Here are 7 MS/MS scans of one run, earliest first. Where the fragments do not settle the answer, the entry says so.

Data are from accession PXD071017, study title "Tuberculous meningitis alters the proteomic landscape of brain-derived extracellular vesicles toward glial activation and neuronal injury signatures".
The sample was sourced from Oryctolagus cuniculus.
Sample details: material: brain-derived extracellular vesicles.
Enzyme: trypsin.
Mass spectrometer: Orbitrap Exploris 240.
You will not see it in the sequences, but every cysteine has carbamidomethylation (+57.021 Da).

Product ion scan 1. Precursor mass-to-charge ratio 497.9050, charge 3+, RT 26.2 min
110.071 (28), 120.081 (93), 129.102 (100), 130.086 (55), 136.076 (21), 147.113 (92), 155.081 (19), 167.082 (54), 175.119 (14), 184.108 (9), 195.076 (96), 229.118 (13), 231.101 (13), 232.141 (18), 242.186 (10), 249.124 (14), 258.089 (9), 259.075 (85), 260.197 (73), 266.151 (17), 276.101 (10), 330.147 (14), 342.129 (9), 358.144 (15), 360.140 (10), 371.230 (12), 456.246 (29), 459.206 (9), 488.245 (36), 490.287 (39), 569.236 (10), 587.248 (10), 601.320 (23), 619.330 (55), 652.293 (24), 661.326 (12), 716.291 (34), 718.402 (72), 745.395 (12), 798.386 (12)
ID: FEGNFVHGEKN(+0.98)GR - 0.55; or SEPGDMNRNTELK at M+1 - 0.20
The fragments do not clearly separate these candidates.
Neutral mass: 1490.693 Da
Assignments for the leading candidate: y1 = 175.119; y2 = 232.141; y6 = 661.326; y7 = 798.386; a2 = 249.124; immonium H = 110.071; immonium F = 120.081

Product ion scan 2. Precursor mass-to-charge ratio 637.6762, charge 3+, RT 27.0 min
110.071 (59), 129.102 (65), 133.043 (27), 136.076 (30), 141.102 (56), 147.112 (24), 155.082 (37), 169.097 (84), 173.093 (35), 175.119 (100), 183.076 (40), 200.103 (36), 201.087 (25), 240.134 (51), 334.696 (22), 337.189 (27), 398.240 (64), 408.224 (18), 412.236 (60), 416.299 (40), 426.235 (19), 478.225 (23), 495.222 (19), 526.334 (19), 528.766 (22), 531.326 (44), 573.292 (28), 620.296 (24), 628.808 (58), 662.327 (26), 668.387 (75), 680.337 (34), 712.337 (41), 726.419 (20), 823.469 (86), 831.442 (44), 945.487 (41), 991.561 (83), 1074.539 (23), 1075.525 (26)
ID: QASGPAPAPAAPAPAEKPGPK at M+1 - 0.90
Modified residues: none
Cleavages seen: 8 of 20
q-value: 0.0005
From protein: CAP-Gly domain containing linker protein 2 (CLIP2, G1TE60)
Protein positions: 55-75
Neutral mass: 1910.007 Da (M+1 peak)
Assignments: y1 = 147.112; y4 = 398.240; y5 = 526.334; y7 = 726.419; y8 = 823.469; y8^2+ = 412.236; y10 = 991.561; b2 = 200.103; b8 = 680.337; y1-H2O = 129.102; b2-NH3 = 183.076; b6-NH3 = 495.222; b8-H2O = 662.327; internal APA = 240.134; internal PAPA = 337.189; internal PAPAA = 408.224; internal PAEK = 426.235

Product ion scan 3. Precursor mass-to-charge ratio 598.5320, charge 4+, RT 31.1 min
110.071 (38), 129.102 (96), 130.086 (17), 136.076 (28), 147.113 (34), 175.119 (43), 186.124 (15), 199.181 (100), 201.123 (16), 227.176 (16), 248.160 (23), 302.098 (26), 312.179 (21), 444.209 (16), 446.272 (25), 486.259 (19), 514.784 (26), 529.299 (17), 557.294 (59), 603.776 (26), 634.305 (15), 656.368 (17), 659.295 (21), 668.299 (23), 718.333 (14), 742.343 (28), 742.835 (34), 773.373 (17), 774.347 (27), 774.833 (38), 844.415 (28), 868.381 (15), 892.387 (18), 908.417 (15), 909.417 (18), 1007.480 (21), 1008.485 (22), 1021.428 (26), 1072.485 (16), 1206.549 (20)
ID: KEDIAVN(+0.98)GEVEGKEEEEQETK - 0.85
Modified residues: deamidation on N7
Cleavages seen: 10 of 20
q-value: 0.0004
From protein: IF rod domain-containing protein (G1TPK8)
Protein positions: 582-602
Neutral mass: 2390.099 Da
Assignments: y1 = 147.113; y2 = 248.160; y5 = 634.305; y7 = 892.387; y8 = 1021.428; y10 = 1206.549; y10^2+ = 603.776; y11^2+ = 668.299; y15^2+ = 868.381; b4 = 486.259; b5 = 557.294; b6 = 656.368; b19^2+ = 1072.485; y1-H2O = 129.102; y1-NH3 = 130.086; y11-H2O^2+ = 659.295; a5 = 529.299; internal N(+0.98)GE = 302.098; internal EGKE = 444.209

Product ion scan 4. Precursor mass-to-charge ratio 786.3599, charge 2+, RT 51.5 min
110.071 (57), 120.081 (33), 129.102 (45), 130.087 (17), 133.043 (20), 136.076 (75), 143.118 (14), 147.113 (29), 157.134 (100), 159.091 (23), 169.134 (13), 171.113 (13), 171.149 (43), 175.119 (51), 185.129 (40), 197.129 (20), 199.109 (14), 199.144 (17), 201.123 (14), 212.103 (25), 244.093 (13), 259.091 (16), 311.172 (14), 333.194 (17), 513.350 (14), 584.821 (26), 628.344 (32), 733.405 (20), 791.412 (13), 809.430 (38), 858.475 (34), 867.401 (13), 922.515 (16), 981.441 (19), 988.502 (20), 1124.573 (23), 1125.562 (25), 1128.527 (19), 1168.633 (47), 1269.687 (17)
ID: AIEEFNEQNYWK at M+1 - 0.99
Modified residues: none
Cleavages seen: 5 of 11
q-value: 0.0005
Neutral mass: 1570.705 Da (M+1 peak)
Assignments: y1 = 147.113; y2 = 333.194; y6 = 867.401; y7 = 981.441; b2 = 185.129; y1-H2O = 129.102; y1-NH3 = 130.087; a2 = 157.134; immonium F = 120.081; immonium Y = 136.076; immonium W = 159.091

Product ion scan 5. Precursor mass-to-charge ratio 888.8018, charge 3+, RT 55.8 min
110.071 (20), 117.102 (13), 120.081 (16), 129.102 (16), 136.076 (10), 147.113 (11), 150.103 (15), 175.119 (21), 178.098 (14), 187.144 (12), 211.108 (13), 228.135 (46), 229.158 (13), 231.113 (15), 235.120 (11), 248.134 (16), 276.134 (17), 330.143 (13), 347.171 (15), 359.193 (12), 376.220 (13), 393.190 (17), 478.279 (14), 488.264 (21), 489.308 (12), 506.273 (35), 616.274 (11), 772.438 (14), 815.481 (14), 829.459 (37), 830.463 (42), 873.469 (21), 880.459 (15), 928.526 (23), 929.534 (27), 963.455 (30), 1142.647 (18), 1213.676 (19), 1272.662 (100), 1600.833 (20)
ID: VQVQFPGVHINNEVVEPSAEQITK at M+2 - 0.55
Neutral mass: 2663.384 Da (M+2 peak)
Assignments: y1 = 147.113; y4 = 489.308; y8 = 873.469; b2 = 228.135; y1-H2O = 129.102; b2-NH3 = 211.108; b9-NH3^2+ = 488.264; immonium H = 110.071; immonium F = 120.081

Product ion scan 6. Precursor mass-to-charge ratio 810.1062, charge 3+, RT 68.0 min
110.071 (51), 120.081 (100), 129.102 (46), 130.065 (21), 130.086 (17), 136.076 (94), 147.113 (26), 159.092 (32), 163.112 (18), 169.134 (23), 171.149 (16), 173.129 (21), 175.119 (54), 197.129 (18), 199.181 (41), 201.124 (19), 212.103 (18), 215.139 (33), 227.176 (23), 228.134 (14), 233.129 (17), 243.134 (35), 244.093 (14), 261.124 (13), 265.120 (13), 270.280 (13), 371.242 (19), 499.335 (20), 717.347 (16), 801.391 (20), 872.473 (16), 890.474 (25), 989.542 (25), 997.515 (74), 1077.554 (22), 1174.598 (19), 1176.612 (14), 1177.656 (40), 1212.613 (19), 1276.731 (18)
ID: EPLHTALQVLLSQPVTYQAYR at M+1 - 0.90
Modified residues: none
Cleavages seen: 6 of 20
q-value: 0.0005
From protein: BCL2 like 13 (BCL2L13, G1TB74)
Protein positions: 116-136
Neutral mass: 2427.297 Da (M+1 peak)
Assignments: y1 = 175.119; y6 = 801.391; y8 = 997.515; y10 = 1212.613; b8 = 890.474; b9 = 989.542; immonium H = 110.071; immonium Y = 136.076

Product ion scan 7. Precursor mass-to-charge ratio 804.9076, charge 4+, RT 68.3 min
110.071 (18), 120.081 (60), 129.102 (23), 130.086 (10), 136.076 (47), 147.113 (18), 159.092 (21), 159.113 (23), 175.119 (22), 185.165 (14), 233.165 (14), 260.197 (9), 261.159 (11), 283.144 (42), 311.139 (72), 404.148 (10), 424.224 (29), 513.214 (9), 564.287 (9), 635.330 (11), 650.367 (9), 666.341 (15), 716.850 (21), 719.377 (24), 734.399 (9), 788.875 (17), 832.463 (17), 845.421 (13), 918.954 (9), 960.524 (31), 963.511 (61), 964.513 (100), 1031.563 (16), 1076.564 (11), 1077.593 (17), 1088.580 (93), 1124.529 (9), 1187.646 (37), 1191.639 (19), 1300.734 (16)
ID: GQMIHVPESSSILFLGSPCVDKLDELMGR at M+1 - 0.60
Neutral mass: 3215.601 Da (M+1 peak)
Assignments: y1 = 175.119; y12^2+ = 716.850; y14^2+ = 788.875; y15^2+ = 845.421; y16^2+ = 918.954; b6 = 666.341; immonium H = 110.071; immonium F = 120.081